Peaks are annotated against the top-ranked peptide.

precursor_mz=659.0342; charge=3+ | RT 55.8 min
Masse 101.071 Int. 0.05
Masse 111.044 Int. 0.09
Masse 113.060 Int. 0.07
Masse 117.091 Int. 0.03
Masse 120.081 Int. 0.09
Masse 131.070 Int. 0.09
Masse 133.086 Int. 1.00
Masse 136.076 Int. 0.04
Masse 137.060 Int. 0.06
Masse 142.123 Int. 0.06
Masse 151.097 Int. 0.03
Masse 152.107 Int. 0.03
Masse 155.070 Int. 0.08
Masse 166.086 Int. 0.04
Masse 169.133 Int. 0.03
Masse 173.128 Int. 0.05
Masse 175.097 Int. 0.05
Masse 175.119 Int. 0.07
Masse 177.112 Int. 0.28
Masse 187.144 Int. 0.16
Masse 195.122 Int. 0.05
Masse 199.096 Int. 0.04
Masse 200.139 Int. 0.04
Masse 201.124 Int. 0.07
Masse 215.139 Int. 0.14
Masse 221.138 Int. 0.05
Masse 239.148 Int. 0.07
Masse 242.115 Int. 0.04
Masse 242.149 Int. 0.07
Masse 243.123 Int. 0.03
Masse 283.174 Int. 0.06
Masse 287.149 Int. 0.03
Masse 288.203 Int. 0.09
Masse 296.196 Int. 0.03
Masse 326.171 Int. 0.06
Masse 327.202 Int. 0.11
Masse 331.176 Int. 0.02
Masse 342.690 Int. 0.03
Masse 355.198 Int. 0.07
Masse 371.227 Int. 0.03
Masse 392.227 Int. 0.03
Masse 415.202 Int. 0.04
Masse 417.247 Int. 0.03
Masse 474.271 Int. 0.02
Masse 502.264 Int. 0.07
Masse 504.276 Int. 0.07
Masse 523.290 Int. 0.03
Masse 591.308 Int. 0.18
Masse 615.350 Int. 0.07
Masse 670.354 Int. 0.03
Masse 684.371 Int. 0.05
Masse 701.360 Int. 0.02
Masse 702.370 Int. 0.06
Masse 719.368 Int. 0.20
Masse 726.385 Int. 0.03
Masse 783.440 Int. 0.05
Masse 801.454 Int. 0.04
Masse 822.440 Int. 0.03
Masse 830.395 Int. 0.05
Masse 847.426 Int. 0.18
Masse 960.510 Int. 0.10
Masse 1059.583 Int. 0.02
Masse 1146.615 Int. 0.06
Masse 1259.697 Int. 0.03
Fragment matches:
mz,ion
175.119,y1 +R
288.203,y2 +I
417.247,y3 +E
504.276,y4 +S
591.308,y5 +S
719.368,y6 +Q
847.426,y7 +Q
960.510,y8 +L
1059.583,y9 +V
1146.615,y10 +S
1259.697,y11 +L
215.139,b2 +LT
287.149,y5-H2O 2+
701.360,y6-H2O
830.395,y7-NH3
187.144,a2
242.115,int(PSG)
355.198,int(PSGL)
502.264,int(PSGLF)
615.350,int(PSGLFL)
101.071,immonium Q
120.081,immonium F
Rank 1: LTPSGLFLSVLQQSSEIR, 99%
Mods: none
Molecular formula: C88H147N23O28
Precursor error: +1.1 ppm
Backbone bonds with an ion: 12 of 17
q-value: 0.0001
Observed mass: 1974.081 Da
Residues whose order the peaks leave open: L1-T2, P3-F7

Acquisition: The origin of the sample is Arabidopsis thaliana. Experimental condition: material: anthers; time: flower stage 12-15; genotype: QQS overexpression (35S:QQS-Flag); extract: anti-FLAG immunoprecipitation. Proteins were cut into peptides with trypsin. Mass spectrometer LTQ, fragmentation HCD.